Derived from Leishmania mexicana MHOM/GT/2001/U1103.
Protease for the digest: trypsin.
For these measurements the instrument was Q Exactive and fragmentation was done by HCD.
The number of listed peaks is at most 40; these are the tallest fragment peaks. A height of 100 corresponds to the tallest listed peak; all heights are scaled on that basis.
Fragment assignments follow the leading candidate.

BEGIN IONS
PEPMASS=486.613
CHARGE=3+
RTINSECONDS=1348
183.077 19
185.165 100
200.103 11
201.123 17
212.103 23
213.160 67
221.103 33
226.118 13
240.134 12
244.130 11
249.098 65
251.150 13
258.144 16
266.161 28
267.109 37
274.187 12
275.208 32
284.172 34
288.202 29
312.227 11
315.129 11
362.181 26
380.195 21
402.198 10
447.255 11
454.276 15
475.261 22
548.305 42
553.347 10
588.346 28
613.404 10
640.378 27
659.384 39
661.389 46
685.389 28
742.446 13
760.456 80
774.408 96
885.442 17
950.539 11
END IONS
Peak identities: 249.098 [b2-H2O], 267.109 [b2], 284.172 [y2], 266.161 [y2-H2O], 640.378 [y6], 362.181 [b3-H2O], 380.195 [b3], 454.276 [y4], 226.118 [SVG-H2O internal], 950.539 [y9], 244.130 [SVG internal], 553.347 [y5]
Plausible peptides:
- EHLKPNVSVGLHK - high, 99%
Chemical formula: C65H108N20O18
Matched intensity: 26%
Bonds covered: 7 of 12
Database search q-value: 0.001
Measured neutral mass: 1456.817 Da
Residues whose order the peaks leave open: E1-H2, P5-V7, G10-L11, H12-K13